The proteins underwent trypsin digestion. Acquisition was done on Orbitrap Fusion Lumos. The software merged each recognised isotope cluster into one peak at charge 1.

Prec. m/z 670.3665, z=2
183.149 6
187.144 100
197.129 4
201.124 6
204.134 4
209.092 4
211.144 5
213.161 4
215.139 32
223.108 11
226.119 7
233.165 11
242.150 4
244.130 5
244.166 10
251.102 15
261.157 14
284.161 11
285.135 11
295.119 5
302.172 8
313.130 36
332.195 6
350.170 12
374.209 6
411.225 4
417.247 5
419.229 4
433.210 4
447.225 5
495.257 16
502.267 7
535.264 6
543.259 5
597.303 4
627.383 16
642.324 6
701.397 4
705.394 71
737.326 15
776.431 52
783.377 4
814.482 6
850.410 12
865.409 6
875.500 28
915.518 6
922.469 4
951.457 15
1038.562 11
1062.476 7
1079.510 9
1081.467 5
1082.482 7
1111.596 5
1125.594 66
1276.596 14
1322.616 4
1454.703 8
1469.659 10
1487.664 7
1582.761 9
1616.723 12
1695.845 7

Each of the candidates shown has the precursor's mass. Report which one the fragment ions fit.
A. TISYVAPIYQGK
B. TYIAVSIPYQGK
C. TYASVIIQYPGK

The answer is TISYVAPIYQGK, option A. Matched b and y ions stand at 10 for A, 4 for B and 2 for C.

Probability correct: 99%
Peak annotations: 183.149 = PI-CO internal, 187.144 = a2, 197.129 = b2-H2O, 201.124 = IS internal, 204.134 = y2, 211.144 = PI internal, 215.139 = b2, 223.108 = SY-CO internal, 251.102 = SY internal, 284.161 = b3-H2O, 302.172 = b3, 332.195 = y3, 350.170 = SYV internal, 374.209 = PIY internal, 447.225 = b4-H2O, 495.257 = y4, 502.267 = PIYQ internal, 705.394 = y6, 776.431 = y7, 875.500 = y8, 1038.562 = y9, 1125.594 = y10